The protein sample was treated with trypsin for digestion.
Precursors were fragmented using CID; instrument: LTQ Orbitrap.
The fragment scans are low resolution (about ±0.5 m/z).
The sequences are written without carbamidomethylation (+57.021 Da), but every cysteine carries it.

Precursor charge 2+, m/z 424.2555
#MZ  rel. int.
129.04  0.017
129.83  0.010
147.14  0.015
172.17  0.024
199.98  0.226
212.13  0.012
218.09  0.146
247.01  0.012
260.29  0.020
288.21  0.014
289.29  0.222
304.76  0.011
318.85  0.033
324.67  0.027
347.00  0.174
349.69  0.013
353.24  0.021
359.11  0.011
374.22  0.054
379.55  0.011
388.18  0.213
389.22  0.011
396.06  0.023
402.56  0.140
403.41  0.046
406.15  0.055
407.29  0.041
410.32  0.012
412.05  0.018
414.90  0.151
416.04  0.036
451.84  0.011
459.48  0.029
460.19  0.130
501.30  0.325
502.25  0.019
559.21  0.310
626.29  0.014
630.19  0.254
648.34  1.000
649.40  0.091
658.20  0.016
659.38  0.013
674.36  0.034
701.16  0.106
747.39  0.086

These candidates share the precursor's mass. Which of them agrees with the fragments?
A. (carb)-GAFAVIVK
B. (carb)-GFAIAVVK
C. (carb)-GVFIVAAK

Final answer: C, (carb)-GVFIVAAK.

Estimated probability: 90%
Ions assigned:
172.17: a2
199.98: b2
218.09: y2
289.29: y3
324.67: y6++
347.00: b3
374.22: y7++
388.18: y4
389.22: y4 isotope
460.19: b4
501.30: y5
502.25: y5 isotope
559.21: b5
630.19: b6
648.34: y6
649.40: y6 isotope
747.39: y7